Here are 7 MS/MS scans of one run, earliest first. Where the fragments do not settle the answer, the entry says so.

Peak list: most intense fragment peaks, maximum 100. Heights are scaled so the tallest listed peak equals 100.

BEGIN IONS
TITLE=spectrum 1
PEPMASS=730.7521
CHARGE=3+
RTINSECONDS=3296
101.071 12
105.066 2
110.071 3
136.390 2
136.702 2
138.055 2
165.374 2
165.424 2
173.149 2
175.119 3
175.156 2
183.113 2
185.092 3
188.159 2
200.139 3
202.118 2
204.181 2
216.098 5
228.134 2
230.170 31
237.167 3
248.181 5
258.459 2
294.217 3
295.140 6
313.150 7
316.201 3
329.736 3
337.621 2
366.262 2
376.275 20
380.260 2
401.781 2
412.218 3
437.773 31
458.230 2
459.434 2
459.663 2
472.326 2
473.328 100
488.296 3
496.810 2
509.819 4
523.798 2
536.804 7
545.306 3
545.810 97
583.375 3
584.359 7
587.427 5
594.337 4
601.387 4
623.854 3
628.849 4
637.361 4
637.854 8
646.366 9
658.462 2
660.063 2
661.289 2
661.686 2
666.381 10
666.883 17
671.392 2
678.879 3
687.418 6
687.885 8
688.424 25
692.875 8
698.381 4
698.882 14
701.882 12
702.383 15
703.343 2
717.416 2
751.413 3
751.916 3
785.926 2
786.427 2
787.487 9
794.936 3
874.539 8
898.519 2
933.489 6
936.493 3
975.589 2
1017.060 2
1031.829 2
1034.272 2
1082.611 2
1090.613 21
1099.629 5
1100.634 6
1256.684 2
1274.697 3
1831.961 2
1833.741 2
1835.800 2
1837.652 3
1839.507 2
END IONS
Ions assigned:
m/z 376.275: y1 +K(+229.16)
m/z 473.328: y2 +P
m/z 237.167: y2(2+)
m/z 601.387: y3 +Q
m/z 688.424: y4 +S
m/z 787.487: y5 +V
m/z 1099.629: y8 +PSQ
m/z 587.427: b1 +(+229.16)-K(+229.16)
m/z 294.217: b1(2+)
m/z 658.462: b2 +A
m/z 329.736: b2(2+)
m/z 380.260: b3(2+) +T
m/z 874.539: b4 +D
m/z 437.773: b4(2+)
m/z 975.589: b5 +T
m/z 488.296: b5(2+)
m/z 1090.613: b6 +D
m/z 545.810: b6(2+)
m/z 594.337: b7(2+) +P
m/z 1274.697: b8 +S
m/z 637.854: b8(2+)
m/z 701.882: b9(2+) +Q
m/z 751.413: b10(2+) +V
m/z 794.936: b11(2+) +S
m/z 583.375: y3-H2O
m/z 584.359: y3-NH3
m/z 671.392: y4-NH3
m/z 898.519: y6-NH3
m/z 1082.611: y8-NH3
m/z 536.804: b6-H2O(2+)
m/z 1256.684: b8-H2O
m/z 628.849: b8-H2O(2+)
m/z 692.875: b9-H2O(2+)
m/z 785.926: b11-H2O(2+)
m/z 185.092: int. PS
m/z 200.139: int. QV-CO
m/z 216.098: int. SQ
m/z 228.134: int. QV
m/z 295.140: int. PSQ-H2O
m/z 313.150: int. PSQ
m/z 412.218: int. PSQV
m/z 101.071: Q immonium
m/z 230.170: cleaved tag
m/z 702.383: b9(2+)+i
m/z 751.916: b10(2+)+i
m/z 786.427: b11-H2O(2+)+i
m/z 1100.634: y8+i
Candidates, best first:
1. (+229.16)-K(+229.16)ATDTDPSQVSQPK(+229.16) at M+1 (confidence 99%)
PTMs: a TMT 6/10/11-plex tag on the N-terminus, a TMT 6/10/11-plex tag on K1 and a TMT 6/10/11-plex tag on K14
Bonds covered: 13 of 13
Protein: EMILIN-2 (Emilin2, Q8K482)
Neutral mass: 2189.234 Da (M+1 peak)
Residues the ladder does not order: none

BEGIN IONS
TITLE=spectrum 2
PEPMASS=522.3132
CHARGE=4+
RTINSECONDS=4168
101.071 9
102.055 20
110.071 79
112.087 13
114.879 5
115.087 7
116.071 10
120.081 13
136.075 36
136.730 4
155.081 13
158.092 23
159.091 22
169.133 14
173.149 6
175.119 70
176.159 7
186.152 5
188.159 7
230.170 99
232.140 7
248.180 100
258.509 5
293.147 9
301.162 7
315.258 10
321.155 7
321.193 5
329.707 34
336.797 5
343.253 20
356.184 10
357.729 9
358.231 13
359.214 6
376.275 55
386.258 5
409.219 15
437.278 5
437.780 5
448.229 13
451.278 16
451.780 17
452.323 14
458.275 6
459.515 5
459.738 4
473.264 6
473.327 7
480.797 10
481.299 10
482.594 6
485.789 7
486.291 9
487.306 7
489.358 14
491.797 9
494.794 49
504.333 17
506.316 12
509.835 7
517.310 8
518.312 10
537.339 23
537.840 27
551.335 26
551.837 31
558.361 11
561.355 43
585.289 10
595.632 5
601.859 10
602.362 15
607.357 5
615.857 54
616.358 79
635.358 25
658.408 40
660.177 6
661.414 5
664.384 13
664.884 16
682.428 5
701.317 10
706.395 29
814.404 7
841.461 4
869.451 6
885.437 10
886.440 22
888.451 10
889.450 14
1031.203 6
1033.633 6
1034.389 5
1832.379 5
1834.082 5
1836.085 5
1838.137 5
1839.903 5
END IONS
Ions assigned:
m/z 376.275: y1 +K(+229.16)
m/z 504.333: y2 +Q
m/z 561.355: y3 +G
m/z 658.408: y4 +P
m/z 329.707: y4(2+)
m/z 451.278: b4(2+)
m/z 494.794: b5(2+) +S
m/z 551.335: b6(2+) +I
m/z 615.857: b7(2+) +E
m/z 664.384: b8(2+) +P
m/z 487.306: y2-NH3
m/z 321.193: y4-NH3(2+)
m/z 485.789: b5-H2O(2+)
m/z 517.310: p-H2O(4+)
m/z 101.071: Q immonium
m/z 102.055: E immonium
m/z 230.170: cleaved tag
m/z 451.780: b4(2+)+i
m/z 486.291: b5-H2O(2+)+i
m/z 551.837: b6(2+)+i
m/z 616.358: b7(2+)+i
m/z 664.884: b8(2+)+i
Candidates, best first:
1. (+229.16)-K(+229.16)GQESIEPVPGQK(+229.16) at M+2 (confidence 99%)
PTMs: a TMT 6/10/11-plex tag on the N-terminus, a TMT 6/10/11-plex tag on K1 and a TMT 6/10/11-plex tag on K13
Bonds covered: 9 of 12
Protein: Translation initiation factor eIF2B subunit gamma (Eif2b3, B1AUN2)
Neutral mass: 2085.224 Da (M+2 peak)
Residues the ladder does not order: K1-E4

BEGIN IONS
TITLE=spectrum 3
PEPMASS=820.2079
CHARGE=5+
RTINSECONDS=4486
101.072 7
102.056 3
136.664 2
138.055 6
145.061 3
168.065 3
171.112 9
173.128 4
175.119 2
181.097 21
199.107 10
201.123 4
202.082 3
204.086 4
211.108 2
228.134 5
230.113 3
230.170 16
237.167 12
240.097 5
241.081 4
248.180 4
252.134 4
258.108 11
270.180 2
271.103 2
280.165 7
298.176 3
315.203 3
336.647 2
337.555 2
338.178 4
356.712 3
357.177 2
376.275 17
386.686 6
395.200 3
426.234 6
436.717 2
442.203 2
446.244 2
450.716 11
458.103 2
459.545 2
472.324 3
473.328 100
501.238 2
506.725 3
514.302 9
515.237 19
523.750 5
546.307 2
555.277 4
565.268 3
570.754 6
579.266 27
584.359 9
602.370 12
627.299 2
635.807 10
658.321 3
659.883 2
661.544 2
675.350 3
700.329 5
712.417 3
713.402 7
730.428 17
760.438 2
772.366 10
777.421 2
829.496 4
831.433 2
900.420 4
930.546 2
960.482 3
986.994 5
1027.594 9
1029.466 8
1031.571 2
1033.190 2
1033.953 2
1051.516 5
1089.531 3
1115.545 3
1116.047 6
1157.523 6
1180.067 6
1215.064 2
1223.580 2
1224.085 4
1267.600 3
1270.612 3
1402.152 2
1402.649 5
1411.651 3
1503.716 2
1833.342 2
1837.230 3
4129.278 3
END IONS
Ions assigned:
m/z 376.275: y1 +K(+229.16)
m/z 473.328: y2 +P
m/z 237.167: y2(2+)
m/z 602.370: y3 +E
m/z 730.428: y4 +Q
m/z 829.496: y5 +V
m/z 930.546: y6 +T
m/z 1027.594: y7 +P
m/z 514.302: y7(2+)
m/z 446.244: b2 +(+229.16)-SE
m/z 584.359: y3-H2O
m/z 712.417: y4-H2O
m/z 713.402: y4-NH3
m/z 356.712: y4-H2O(2+)
m/z 658.321: b4-CH4SO
m/z 772.366: b5-CH4SO
m/z 900.420: b6-CH4SO
m/z 1029.466: b7-CH4SO
m/z 1157.523: b8-CH4SO
m/z 1270.612: b9-CH4SO
m/z 202.082: int. SGG
m/z 280.165: int. PTV-H2O
m/z 298.176: int. PTV
m/z 357.177: int. VQE
m/z 426.234: int. PTVQ
m/z 555.277: int. PTVQE
m/z 101.072: Q immonium
m/z 102.056: E immonium
m/z 230.170: cleaved tag
Candidates, best first:
1. (+229.16)-SEM(+15.99)ENQEQIEESK(+229.16)EQESSSGGSLAPTVQEPK(+229.16) at M+1 (confidence 85%)
PTMs: a TMT 6/10/11-plex tag on the N-terminus, oxidation on M3, a TMT 6/10/11-plex tag on K13 and a TMT 6/10/11-plex tag on K31
Bonds covered: 8 of 30
Protein: Protein disulfide-isomerase TMX3 (Tmx3, Q8BXZ1)
Neutral mass: 4096.003 Da (M+1 peak)
Residues the ladder does not order: S1-E2, M3-A24

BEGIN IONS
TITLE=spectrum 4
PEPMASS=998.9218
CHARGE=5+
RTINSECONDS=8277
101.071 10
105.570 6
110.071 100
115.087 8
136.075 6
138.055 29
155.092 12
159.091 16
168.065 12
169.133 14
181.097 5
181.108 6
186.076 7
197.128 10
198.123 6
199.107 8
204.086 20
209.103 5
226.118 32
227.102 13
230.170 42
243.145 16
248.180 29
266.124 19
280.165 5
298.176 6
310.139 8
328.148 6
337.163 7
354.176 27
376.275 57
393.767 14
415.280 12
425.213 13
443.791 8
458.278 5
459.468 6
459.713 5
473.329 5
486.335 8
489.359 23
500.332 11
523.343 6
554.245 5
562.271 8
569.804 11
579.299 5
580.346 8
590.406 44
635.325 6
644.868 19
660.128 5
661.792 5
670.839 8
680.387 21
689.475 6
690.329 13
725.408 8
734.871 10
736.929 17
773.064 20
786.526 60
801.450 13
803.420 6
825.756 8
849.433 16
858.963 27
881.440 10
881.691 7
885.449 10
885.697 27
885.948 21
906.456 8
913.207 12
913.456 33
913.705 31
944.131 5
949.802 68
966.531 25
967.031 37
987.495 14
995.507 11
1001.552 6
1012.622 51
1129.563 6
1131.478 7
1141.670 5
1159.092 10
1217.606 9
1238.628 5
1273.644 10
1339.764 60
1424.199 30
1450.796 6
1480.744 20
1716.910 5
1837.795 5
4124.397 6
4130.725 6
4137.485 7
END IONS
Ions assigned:
m/z 376.275: y1 +K(+229.16)
m/z 489.359: y2 +I
m/z 590.406: y3 +T
m/z 689.475: y4 +V
m/z 786.526: y5 +P
m/z 393.767: y5(2+)
m/z 1012.622: y7 +PE
m/z 1141.670: y8 +E
m/z 1339.764: y10 +PT
m/z 415.280: b3(2+) +(+229.16)-LK(+229.16)E
m/z 443.791: b4(2+) +G
m/z 500.332: b5(2+) +I
m/z 580.346: b6(2+) +C(+57.02)
m/z 644.868: b7(2+) +E
m/z 680.387: b8(2+) +A
m/z 736.929: b9(2+) +L
m/z 801.450: b10(2+) +E
m/z 1716.910: b11 +D
m/z 858.963: b11(2+)
m/z 1159.092: b17(2+)
m/z 773.064: b17(3+)
m/z 825.756: b19(3+) +SA
m/z 1273.644: b20(2+) +A
m/z 849.433: b20(3+)
m/z 1424.199: b22(2+) +WD
m/z 949.802: b22(3+)
m/z 1480.744: b23(2+) +L
m/z 987.495: b23(3+)
m/z 1450.796: y11-NH3
m/z 725.408: y11-H2O(2+)
m/z 169.133: int. PV-CO
m/z 181.097: int. PT-H2O
m/z 181.108: int. AH-CO
m/z 197.128: int. PV
m/z 198.123: int. PQ-CO
m/z 199.107: int. PT
m/z 209.103: int. AH
m/z 226.118: int. PQ
m/z 227.102: int. EP
m/z 266.124: int. HQ
m/z 280.165: int. PVT-H2O
m/z 298.176: int. PVT
m/z 310.139: int. PTE-H2O
m/z 328.148: int. PTE
m/z 337.163: int. QAH
m/z 354.176: int. PQQ
m/z 425.213: int. PQQA
m/z 554.245: int. PTEPE
m/z 562.271: int. PQQAH
m/z 690.329: int. PQQAHQ
m/z 101.071: Q immonium
m/z 110.071: H immonium
m/z 159.091: W immonium
m/z 230.170: cleaved tag
Candidates, best first:
1. (+229.16)-LK(+229.16)EGIC(+57.02)EALEDSGGRQDSAAWDLPQQAHQPTEPEPVTIK(+229.16) at M+2 (confidence 95%)
PTMs: a TMT 6/10/11-plex tag on the N-terminus, a TMT 6/10/11-plex tag on K2, carbamidomethylation on C6 and a TMT 6/10/11-plex tag on K39
Bonds covered: 22 of 38
Protein: Matrilin-2 (Matn2, O08746)
Neutral mass: 4989.573 Da (M+2 peak)
Residues the ladder does not order: L1-E3, S12-D17, S18-A19, W21-D22, P24-Q29, P30-T31, P33-E34

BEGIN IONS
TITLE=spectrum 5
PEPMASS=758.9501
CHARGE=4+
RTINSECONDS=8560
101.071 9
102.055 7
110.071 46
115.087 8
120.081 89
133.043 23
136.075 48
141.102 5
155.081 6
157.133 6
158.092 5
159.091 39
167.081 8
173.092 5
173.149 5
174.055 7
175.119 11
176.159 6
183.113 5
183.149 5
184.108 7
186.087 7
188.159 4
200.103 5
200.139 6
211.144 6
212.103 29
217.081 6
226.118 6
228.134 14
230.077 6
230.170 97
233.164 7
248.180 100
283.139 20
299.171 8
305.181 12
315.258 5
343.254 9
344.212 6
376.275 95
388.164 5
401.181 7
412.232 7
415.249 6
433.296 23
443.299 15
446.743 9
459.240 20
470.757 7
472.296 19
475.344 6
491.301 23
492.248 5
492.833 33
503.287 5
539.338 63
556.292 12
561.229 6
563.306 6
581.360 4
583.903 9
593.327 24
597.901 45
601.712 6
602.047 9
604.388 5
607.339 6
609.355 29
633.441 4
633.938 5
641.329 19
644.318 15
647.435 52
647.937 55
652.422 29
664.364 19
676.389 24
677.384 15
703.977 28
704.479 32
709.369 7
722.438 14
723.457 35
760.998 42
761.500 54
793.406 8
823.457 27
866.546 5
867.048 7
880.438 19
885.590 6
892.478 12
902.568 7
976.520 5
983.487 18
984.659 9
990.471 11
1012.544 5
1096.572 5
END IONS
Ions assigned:
m/z 376.275: y1 +K(+229.16)
m/z 539.338: y2 +Y
m/z 652.422: y3 +I
m/z 723.457: y4 +A
m/z 344.212: b1 +(+229.16)-N
m/z 415.249: b2 +A
m/z 885.590: b4 +IK(+229.16)
m/z 443.299: b4(2+)
m/z 984.659: b5 +V
m/z 492.833: b5(2+)
m/z 597.901: b7(2+) +PI
m/z 647.435: b8(2+) +V
m/z 703.977: b9(2+) +I
m/z 760.998: b10(2+) +N
m/z 866.546: b12(2+) +PN
m/z 283.139: int. PNA
m/z 561.229: int. PNAYD
m/z 136.075: Y immonium
m/z 230.170: cleaved tag
m/z 647.937: b8(2+)+i
m/z 704.479: b9(2+)+i
m/z 761.500: b10(2+)+i
m/z 867.048: b12(2+)+i
Candidates, best first:
1. (+229.16)-NAIK(+229.16)VPIVINPNAYDN(+0.98)LAIYK(+229.16) at M+1 (confidence 40%)
2. (+229.16)-NAIK(+229.16)VPIVINPN(+0.98)AYDNLAIYK(+229.16) at M+1 (confidence 30%)
3. (+229.16)-NAIK(+229.16)VPIVIN(+0.98)PNAYDNLAIYK(+229.16) at M+1 (confidence 10%)
4. (+229.16)-NAIK(+229.16)VPIVINPNAYDNLAIYK(+229.16) at M+2 (confidence 10%)
Protein: Inactive tyrosine-protein kinase PEAK1 (Peak1, Q69Z38)
Neutral mass: 3031.771 Da (M+1 peak)

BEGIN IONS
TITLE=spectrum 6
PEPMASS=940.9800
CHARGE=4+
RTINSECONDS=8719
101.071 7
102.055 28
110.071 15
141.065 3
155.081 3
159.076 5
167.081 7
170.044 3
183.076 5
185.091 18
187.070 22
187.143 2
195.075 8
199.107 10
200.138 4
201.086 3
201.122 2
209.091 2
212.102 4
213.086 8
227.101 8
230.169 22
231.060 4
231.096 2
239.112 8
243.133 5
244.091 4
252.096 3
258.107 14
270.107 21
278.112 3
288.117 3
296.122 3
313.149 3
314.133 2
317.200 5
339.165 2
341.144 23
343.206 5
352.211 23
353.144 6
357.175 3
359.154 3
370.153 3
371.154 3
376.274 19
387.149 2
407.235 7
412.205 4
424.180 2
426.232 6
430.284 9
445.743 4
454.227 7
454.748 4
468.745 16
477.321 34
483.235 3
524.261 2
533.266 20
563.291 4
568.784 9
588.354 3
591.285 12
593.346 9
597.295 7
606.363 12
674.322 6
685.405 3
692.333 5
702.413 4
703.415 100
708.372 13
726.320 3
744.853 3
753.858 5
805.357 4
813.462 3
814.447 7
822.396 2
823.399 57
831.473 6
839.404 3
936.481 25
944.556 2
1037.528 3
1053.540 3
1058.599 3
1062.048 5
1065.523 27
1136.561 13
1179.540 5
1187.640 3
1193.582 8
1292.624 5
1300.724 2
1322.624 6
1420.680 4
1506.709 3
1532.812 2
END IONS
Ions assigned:
m/z 376.274: y1 +K(+229.16)
m/z 477.321: y2 +T
m/z 606.363: y3 +E
m/z 703.415: y4 +P
m/z 352.211: y4(2+)
m/z 831.473: y5 +Q
m/z 944.556: y6 +L
m/z 1058.599: y7 +N
m/z 1187.640: y8 +E
m/z 1300.724: y9 +I
m/z 1532.812: y11 +TM
m/z 1062.048: y17(2+)
m/z 317.200: b1 +(+229.16)-S
m/z 430.284: b2 +L
m/z 593.346: b3 +Y
m/z 708.372: b4 +D
m/z 823.399: b5 +D
m/z 936.481: b6 +I
m/z 1065.523: b7 +E
m/z 1136.561: b8 +A
m/z 1193.582: b9 +G
m/z 1322.624: b10 +E
m/z 588.354: y3-H2O
m/z 685.405: y4-H2O
m/z 343.206: y4-H2O(2+)
m/z 813.462: y5-H2O
m/z 814.447: y5-NH3
m/z 407.235: y5-H2O(2+)
m/z 1053.540: y17-NH3(2+)
m/z 1506.709: b12-H2O
m/z 1037.528: a7
m/z 155.081: int. PG
m/z 159.076: int. GE-CO
m/z 183.076: int. EA-H2O
m/z 187.070: int. GE
m/z 199.107: int. PE-CO
m/z 201.086: int. EA
m/z 209.091: int. PE-H2O
m/z 213.086: int. ET-H2O
m/z 227.101: int. PE
m/z 231.060: int. DD
m/z 231.096: int. ET
m/z 239.112: int. HT
m/z 243.133: int. IE
m/z 244.091: int. EN
m/z 258.107: int. EAG
m/z 270.107: int. PGD
m/z 288.117: int. GET
m/z 339.165: int. IEN-H2O
m/z 341.144: int. PGDA
m/z 357.175: int. IEN
m/z 359.154: int. AGET
m/z 370.153: int. HTM
m/z 387.149: int. EAGE
m/z 454.227: int. PGDAI
m/z 483.235: int. IHTM
m/z 591.285: int. PGDAIH
m/z 101.071: Q immonium
m/z 102.055: E immonium
m/z 110.071: H immonium
m/z 230.169: cleaved tag
Candidates, best first:
1. (+229.16)-SLYDDIEAGETTLPGDAIHTMIENLQPETK(+229.16) at M+1 (confidence 99%)
PTMs: a TMT 6/10/11-plex tag on the N-terminus and a TMT 6/10/11-plex tag on K30
Bonds covered: 21 of 29
Protein: Collagen alpha-1(XII) chain (Col12a1, Q60847)
Neutral mass: 3759.891 Da (M+1 peak)
Residues the ladder does not order: T11-L13, P14-H19, T20-M21

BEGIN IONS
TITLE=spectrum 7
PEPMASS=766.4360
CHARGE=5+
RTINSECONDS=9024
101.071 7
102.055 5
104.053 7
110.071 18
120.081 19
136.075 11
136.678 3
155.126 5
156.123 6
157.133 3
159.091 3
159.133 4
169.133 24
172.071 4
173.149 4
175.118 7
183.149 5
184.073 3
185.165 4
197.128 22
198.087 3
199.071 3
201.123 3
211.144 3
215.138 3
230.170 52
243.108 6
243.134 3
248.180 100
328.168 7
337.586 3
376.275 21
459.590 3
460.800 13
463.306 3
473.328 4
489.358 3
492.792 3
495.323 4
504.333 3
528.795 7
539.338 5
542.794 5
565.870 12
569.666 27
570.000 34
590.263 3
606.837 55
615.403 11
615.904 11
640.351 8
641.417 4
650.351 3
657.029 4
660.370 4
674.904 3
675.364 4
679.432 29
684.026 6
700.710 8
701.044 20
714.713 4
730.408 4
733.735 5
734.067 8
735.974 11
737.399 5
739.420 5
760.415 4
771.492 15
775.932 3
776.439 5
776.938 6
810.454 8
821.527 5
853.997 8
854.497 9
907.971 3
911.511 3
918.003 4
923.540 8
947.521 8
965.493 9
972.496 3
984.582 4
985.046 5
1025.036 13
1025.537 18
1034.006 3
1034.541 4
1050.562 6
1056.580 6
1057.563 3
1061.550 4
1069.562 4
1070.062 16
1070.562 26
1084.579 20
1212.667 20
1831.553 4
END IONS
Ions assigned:
m/z 175.118: y1 +R
m/z 640.351: y6
m/z 739.420: y7 +V
m/z 810.454: y8 +A
m/z 923.540: y9 +L
m/z 460.800: b4(2+)
m/z 565.870: b6(2+) +PI
m/z 615.403: b7(2+) +V
m/z 679.432: b8(2+) +Q
m/z 735.974: b9(2+) +I
m/z 771.492: b10(2+) +A
m/z 101.071: Q immonium
m/z 102.055: E immonium
m/z 110.071: H immonium
m/z 120.081: F immonium
m/z 230.170: cleaved tag
m/z 615.904: b7(2+)+i
Candidates, best first:
1. (+229.16)-SVFK(+229.16)PIVQIAVIESSESLDC(+57.02)QLLAVTHAGVR at M+3 (confidence 90%)
PTMs: a TMT 6/10/11-plex tag on the N-terminus, a TMT 6/10/11-plex tag on K4 and carbamidomethylation on C20
Bonds covered: 11 of 30
Protein: Nuclear pore complex protein Nup155 (Nup155, Q99P88)
Neutral mass: 3827.144 Da (M+3 peak)
Residues the ladder does not order: S1-K4, P5-I6, V11-L22, T26-V30

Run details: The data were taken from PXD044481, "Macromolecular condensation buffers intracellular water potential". The sample was obtained from Mus musculus. Primary mouse lung fibroblasts were adapted for two weeks to different temperatures and medium osmolarities to study proteome and phosphoproteome adaptation to changes in water potential. Ten samples (five conditions in duplicate) were TMT-labelled, pooled and fractionated. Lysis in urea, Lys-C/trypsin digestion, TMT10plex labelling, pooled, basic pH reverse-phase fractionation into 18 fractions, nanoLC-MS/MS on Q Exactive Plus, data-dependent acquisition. Sample details: material: primary lung fibroblasts; tmt channels: control, hypoosmotic, hyperosmotic, low temperature, high temperature (duplicates) mixed in one run. Proteins were subjected to digestion with trypsin. Ions fragmented via HCD.